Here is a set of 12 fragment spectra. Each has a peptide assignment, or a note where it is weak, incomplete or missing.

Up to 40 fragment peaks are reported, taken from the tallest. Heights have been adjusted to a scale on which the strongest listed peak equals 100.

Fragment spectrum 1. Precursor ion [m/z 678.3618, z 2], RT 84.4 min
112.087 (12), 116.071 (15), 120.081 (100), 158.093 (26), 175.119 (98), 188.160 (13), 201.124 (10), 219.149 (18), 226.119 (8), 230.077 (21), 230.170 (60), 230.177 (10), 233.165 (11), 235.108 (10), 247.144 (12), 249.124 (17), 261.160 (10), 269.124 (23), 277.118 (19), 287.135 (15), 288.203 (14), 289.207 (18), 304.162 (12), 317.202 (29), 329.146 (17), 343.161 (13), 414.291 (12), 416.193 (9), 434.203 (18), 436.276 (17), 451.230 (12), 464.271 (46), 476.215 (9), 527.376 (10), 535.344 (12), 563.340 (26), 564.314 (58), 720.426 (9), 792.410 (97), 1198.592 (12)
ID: [+229.1629]-SFVNDIFER
Confidence: confident, 99%
Protein match: Histone H2B (His2B, P02283)
Measured neutral mass: 1354.709 Da
Interpreted peaks:
112.09	immonium R-NH3
120.08	immonium F
158.09	y1-NH3
175.12	y1
219.15	int(FV-CO)
230.08	int(ND)
230.17	cleaved tag
233.17	int(IF-CO)
247.14	int(FV)
249.12	int(FE-CO)
261.16	int(IF)
277.12	int(FE)
287.14	y2-NH3
289.21	a1
304.16	y2
317.20	b1
329.15	int(VND)
343.16	int(NDI)
434.20	y3-NH3
436.28	a2
451.23	y3
464.27	b2
476.22	int(FVND)
535.34	a3
563.34	b3
564.31	y4
792.41	b5

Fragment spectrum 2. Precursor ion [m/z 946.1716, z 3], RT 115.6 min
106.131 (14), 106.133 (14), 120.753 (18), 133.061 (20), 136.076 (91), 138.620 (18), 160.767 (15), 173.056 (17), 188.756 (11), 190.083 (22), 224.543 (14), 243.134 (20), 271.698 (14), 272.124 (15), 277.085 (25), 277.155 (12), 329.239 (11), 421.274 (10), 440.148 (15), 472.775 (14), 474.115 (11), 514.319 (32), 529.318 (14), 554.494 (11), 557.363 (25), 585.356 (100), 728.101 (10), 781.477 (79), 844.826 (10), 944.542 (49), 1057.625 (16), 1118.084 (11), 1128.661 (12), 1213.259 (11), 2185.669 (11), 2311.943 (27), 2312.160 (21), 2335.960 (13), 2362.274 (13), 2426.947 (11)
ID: [+229.1629]-VGAGAPVYLAAVM[+15.9949]EYLAAEVLELAGN
Confidence: fairly confident, 90%
Measured neutral mass: 2835.493 Da
Interpreted peaks:
133.06	y1
136.08	immonium Y
173.06	y2-NH3
190.08	y2
243.13	int(LE)
272.12	int(AAE)
277.09	int(M[+15.9949]E)
277.16	int(YL)
329.24	b1
440.15	int(M[+15.9949]EY)
514.32	b4
557.36	a5
585.36	b5
781.48	b7
944.54	b8
1057.63	b9
1128.66	b10

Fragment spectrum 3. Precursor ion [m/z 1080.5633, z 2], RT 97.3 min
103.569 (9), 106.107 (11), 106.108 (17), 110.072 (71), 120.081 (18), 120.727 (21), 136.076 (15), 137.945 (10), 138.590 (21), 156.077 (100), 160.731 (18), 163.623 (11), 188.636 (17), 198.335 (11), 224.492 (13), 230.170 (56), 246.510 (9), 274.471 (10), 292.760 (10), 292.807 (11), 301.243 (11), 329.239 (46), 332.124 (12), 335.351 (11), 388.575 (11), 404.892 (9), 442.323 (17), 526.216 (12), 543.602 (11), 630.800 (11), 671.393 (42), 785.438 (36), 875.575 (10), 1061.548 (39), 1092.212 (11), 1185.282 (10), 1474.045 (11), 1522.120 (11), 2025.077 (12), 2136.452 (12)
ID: [+229.1629]-VINDNFEIVEGLMTTVH
Confidence: fairly confident, 85%
Measured neutral mass: 2159.112 Da
Interpreted peaks:
110.07	immonium H
120.08	immonium F
156.08	y1
230.17	cleaved tag
301.24	a1
329.24	b1
442.32	b2
671.39	b4
785.44	b5
1061.55	b7

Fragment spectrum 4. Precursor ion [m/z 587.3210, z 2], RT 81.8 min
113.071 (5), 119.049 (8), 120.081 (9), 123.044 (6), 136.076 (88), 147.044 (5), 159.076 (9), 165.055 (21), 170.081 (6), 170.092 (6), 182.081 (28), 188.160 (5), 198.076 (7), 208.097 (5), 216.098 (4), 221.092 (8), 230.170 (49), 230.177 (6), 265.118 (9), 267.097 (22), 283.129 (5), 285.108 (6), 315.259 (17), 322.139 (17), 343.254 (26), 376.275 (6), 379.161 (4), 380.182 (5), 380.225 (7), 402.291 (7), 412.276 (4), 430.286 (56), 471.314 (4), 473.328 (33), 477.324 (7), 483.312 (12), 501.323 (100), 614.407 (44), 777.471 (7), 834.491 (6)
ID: [+229.1629]-LSAIYGGTY
Confidence: confident, 99%
Protein match: Rab GDP dissociation inhibitor (Gdi, Q24349)
Measured neutral mass: 1172.627 Da
Interpreted peaks:
136.08	immonium Y
159.08	int(SA)
182.08	y1
216.10	int(GGT)
221.09	int(YG)
230.17	cleaved tag
265.12	y2-H2O
283.13	y2
315.26	a1
322.14	y3-H2O
343.25	b1
379.16	y4-H2O
402.29	a2
412.28	b2-H2O
430.29	b2
473.33	a3
483.31	b3-H2O
501.32	b3
614.41	b4
777.47	b5
834.49	b6

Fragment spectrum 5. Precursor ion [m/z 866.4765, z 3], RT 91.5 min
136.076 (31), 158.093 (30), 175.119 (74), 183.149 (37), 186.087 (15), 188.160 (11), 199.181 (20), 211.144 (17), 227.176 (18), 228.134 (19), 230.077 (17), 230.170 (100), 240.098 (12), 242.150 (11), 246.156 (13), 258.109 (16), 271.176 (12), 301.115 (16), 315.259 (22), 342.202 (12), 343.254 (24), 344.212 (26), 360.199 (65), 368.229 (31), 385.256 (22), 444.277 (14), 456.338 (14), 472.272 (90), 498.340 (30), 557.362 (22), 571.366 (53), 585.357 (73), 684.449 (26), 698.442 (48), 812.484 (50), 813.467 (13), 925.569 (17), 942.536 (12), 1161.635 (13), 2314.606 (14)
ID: [+229.1629]-NQILNLTTDN[+0.9840]ANILLQIDNAR
Confidence: tentative, 45%
Alternative assignments: [+229.1629]-NQILNLTTDNAN[+0.9840]ILLQIDNAR, doubtful, 30%; [+229.1629]-NQILNLTTDNANILLQIDNAR via the M+1 peak, doubtful, 15%
Protein match: Keratin, type I cytoskeletal 10 (KRT10, P13645)
Measured neutral mass: 2596.408 Da
Interpreted peaks (first sequence):
158.09	y1-NH3
175.12	y1
186.09	int(AN)
199.18	int(IL-CO)
227.18	int(IL)
228.13	int(LN)
230.08	int(DN)
230.17	cleaved tag
242.15	int(QI)
246.16	y2
301.12	int(N[+0.9840]AN)
344.21	b1
360.20	y3
444.28	a2
472.27	b2
557.36	a3
585.36	b3
698.44	b4
812.48	b5
925.57	b6
942.54	y8

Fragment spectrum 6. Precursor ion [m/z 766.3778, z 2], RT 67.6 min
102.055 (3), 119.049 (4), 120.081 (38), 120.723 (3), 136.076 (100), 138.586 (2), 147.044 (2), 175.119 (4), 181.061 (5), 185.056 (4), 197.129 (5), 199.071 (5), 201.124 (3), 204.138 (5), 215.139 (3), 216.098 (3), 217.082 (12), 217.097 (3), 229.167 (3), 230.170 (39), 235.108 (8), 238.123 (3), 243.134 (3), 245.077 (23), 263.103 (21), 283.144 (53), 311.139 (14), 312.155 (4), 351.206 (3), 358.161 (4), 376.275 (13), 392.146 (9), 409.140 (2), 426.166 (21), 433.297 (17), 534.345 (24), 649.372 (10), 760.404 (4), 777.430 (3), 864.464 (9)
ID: YFDEISQDTGK[+229.1629]
Confidence: confident, 99%
Protein match: Eukaryotic peptide chain release factor subunit 1 (eRF1, Q9VPH7)
Measured neutral mass: 1530.741 Da
Interpreted peaks:
102.06	immonium E
120.08	immonium F
136.08	immonium Y
199.07	int(DT-H2O)
201.12	int(IS)
215.14	int(EI-CO)
216.10	int(SQ)
217.08	int(DT)
230.17	cleaved tag
235.11	int(FD-CO)
243.13	int(EI)
245.08	int(DE)
263.10	int(FD)
283.14	a2
311.14	b2
358.16	int(DEI)
376.28	y1
392.15	int(FDE)
426.17	b3
433.30	y2
534.35	y3
649.37	y4
760.40	y5-NH3
777.43	y5
864.46	y6

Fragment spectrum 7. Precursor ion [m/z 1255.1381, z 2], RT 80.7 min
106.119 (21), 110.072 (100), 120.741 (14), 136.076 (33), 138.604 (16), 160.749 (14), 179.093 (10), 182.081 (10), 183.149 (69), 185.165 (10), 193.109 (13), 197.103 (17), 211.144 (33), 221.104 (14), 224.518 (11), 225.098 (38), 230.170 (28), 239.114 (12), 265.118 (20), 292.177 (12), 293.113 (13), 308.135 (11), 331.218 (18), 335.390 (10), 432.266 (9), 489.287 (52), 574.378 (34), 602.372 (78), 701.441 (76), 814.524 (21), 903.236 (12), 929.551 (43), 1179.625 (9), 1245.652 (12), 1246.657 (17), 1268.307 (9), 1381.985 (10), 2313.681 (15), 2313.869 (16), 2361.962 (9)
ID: [+229.1629]-TTGIVLDSGDGVSHTVPIYEGY
Confidence: fairly confident, 90%
Measured neutral mass: 2508.262 Da
Interpreted peaks:
110.07	immonium H
136.08	immonium Y
182.08	y1
183.15	int(PI-CO)
197.10	int(SH-CO)
211.14	int(PI)
221.10	int(HT-H2O)
225.10	int(SH)
230.17	cleaved tag
239.11	int(HT)
265.12	int(YE-CO)
293.11	int(YE)
331.22	b1
432.27	b2
489.29	b3
574.38	a4
602.37	b4
701.44	b5
814.52	b6
929.55	b7
1245.65	b11
1246.66	b11 isotope

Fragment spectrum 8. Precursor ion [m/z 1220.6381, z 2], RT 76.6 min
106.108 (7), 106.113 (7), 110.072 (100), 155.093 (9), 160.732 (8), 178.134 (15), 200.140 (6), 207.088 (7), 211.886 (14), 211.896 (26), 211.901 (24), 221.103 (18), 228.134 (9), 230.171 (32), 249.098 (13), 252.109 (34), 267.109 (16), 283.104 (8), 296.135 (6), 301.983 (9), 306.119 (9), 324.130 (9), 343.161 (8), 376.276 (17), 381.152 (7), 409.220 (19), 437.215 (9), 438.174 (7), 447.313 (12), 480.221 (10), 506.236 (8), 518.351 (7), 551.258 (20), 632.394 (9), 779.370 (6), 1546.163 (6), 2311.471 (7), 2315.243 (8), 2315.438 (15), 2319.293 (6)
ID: LGEHNIDVLEGNEQFINAAK[+229.1629]
Confidence: fairly confident, 90%
Protein match: Trypsin (P00761)
Measured neutral mass: 2439.262 Da
Interpreted peaks:
110.07	immonium H
230.17	cleaved tag
306.12	int(GEH-H2O)
324.13	int(GEH)
343.16	int(NID)
376.28	y1
381.15	int(EHN)
409.22	a4
437.22	b4
438.17	int(GEHN)
447.31	y2
480.22	int(HNID)
518.35	y3
551.26	b5
632.39	y4
779.37	b7

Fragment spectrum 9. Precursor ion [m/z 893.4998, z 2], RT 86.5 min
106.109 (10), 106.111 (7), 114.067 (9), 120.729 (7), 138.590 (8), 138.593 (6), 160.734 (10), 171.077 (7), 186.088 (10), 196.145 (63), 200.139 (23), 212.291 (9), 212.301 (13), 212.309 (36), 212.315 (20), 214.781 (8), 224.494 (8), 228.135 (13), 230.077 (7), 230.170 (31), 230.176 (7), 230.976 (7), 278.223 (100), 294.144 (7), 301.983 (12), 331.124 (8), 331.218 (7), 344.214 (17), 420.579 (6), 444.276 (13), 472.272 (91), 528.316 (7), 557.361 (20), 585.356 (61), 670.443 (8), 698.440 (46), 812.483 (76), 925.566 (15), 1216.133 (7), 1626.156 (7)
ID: [+229.1629]-NQILNLTTDNANIL
Confidence: leaning, 80%
Measured neutral mass: 1784.985 Da
Interpreted peaks:
186.09	int(NA)
200.14	int(LN-CO)
228.14	int(LN)
230.08	int(DN)
230.17	cleaved tag
331.12	int(TDN)
344.21	b1
444.28	a2
472.27	b2
557.36	a3
585.36	b3
670.44	a4
698.44	b4
812.48	b5
925.57	b6

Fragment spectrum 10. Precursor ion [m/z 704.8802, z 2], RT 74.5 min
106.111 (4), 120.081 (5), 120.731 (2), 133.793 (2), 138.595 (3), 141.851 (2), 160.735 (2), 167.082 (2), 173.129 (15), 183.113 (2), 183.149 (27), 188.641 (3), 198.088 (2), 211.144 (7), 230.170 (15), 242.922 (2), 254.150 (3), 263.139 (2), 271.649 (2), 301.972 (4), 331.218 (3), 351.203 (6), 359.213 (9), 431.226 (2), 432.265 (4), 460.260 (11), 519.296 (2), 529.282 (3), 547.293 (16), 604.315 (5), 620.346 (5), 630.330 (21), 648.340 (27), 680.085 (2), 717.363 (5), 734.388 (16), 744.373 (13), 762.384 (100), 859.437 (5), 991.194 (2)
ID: [+229.1629]-ETSTNPIASIF
Confidence: confident, 99%
Measured neutral mass: 1407.746 Da
Interpreted peaks:
120.08	immonium F
183.15	int(PI-CO)
211.14	int(PI)
230.17	cleaved tag
331.22	a1
359.21	b1
432.27	a2
460.26	b2
519.30	a3
529.28	b3-H2O
547.29	b3
620.35	a4
630.33	b4-H2O
648.34	b4
734.39	a5
744.37	b5-H2O
762.38	b5
859.44	b6

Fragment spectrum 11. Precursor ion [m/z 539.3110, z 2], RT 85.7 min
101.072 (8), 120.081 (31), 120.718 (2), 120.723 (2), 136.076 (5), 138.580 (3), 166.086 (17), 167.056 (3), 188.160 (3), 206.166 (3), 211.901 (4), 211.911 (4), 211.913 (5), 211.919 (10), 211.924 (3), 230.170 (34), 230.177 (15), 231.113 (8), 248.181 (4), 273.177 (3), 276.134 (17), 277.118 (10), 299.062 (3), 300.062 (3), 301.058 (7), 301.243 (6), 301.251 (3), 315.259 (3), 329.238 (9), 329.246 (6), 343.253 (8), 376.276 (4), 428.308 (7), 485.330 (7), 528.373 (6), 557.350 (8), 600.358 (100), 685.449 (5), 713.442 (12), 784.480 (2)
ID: [+229.1629]-VVGDLAQF
Confidence: confident, 99%
Measured neutral mass: 1076.607 Da
Interpreted peaks:
101.07	immonium Q
120.08	immonium F
166.09	y1
230.17	cleaved tag
276.13	y2-H2O
277.12	y2-NH3
301.24	a1
329.24	b1
428.31	b2
485.33	b3
600.36	b4
685.45	a5
713.44	b5
784.48	b6

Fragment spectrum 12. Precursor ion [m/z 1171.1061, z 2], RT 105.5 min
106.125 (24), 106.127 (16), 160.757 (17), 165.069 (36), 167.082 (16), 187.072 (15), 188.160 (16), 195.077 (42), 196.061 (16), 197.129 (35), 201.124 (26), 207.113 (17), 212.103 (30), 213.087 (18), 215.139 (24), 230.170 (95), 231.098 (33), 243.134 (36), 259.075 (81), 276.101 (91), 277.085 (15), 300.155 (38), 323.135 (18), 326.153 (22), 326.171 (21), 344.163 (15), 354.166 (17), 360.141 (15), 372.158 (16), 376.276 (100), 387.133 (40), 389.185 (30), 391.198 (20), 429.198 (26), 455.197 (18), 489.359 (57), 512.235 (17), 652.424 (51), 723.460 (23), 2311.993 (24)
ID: ADLEM[+15.9949]QIESLTEELAYLK[+229.1629]
Confidence: fairly confident, 90%
Protein match: Keratin, type I cytoskeletal 10 (KRT10, P13645)
Measured neutral mass: 2340.198 Da
Interpreted peaks:
187.07	b2
230.17	cleaved tag
300.16	b3
360.14	int(TEE)
376.28	y1
389.19	int(M[+15.9949]QI)
429.20	b4
489.36	y2
512.24	b5-CH4SO
652.42	y3
723.46	y4

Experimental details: The biological source of the sample is Drosophila melanogaster. EdU pulse (about 10 min) or thymidine chase (30 min), formaldehyde fixation, click biotinylation, streptavidin capture; trypsin digestion, TMT10plex labelling, MudPIT LC-MS/MS on Exploris 480 (embryos) or Q Exactive HF (S2 cells), Proteome Discoverer search results. Recorded for this sample: material: whole embryos; time: 3-5 h after egg laying (post-MZT); extract: iPOND streptavidin pull-down of EdU-labelled nascent chromatin; multiplexed conditions: EdU pulse and thymidine chase replicates. Protease for the digest: trypsin. Frag. method: HCD.